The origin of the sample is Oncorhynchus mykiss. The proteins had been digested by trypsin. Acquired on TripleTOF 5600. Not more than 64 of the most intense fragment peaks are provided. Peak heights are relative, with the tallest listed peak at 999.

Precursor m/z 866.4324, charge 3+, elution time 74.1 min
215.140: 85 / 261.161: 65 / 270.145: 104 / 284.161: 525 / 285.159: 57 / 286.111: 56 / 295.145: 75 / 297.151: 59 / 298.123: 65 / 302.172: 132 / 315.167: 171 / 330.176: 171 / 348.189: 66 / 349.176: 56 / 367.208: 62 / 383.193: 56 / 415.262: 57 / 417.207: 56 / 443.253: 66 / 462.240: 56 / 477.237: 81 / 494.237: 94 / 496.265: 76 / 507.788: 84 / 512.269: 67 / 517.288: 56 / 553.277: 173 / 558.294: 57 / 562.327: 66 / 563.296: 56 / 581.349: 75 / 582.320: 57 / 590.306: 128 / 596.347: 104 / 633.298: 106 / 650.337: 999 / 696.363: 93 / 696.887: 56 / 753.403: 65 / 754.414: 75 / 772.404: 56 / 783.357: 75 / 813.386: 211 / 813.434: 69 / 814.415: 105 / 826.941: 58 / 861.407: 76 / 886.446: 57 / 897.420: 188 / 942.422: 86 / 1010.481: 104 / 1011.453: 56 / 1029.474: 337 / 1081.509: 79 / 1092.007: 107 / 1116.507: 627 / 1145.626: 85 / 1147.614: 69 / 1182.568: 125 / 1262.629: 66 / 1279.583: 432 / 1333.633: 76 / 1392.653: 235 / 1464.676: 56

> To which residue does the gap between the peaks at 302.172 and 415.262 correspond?
Spacing 113.090 -> leucine or isoleucine (L/I), residue mass 113.084.

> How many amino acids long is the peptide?
Residue count: 23.

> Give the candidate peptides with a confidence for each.
STLINSLFLTDLYSSEYPGPSHR - secure, 99%

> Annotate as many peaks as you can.
215.14	int(TL)
261.16	int(LF)
284.16	b3-H2O
302.17	b3
315.17	int(INS)
348.19	int(SLF)
415.26	b4
443.25	int(LTDL)
477.24	int(FLTD)
496.27	y4
512.27	b5-NH3
553.28	y5
633.30	y6-NH3
650.34	y6
813.39	y7
861.41	y15++
1011.45	y9-H2O
1029.47	y9
1092.01	y19++
1116.51	y10
1279.58	y11
1392.65	y12

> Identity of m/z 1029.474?
The ion y9 gives the peak at m/z 1029.474; it corresponds to the last 9 residues (SEYPGPSHR), charge 1+.

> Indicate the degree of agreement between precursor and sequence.
The calculated m/z equals 866.4343; accordingly, the error equals -2.1 ppm.

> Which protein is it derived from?
Septin (GSONMT00077010001, A0A060VT69), residues 97 to 119 (not unique: other genes encoding it, 11).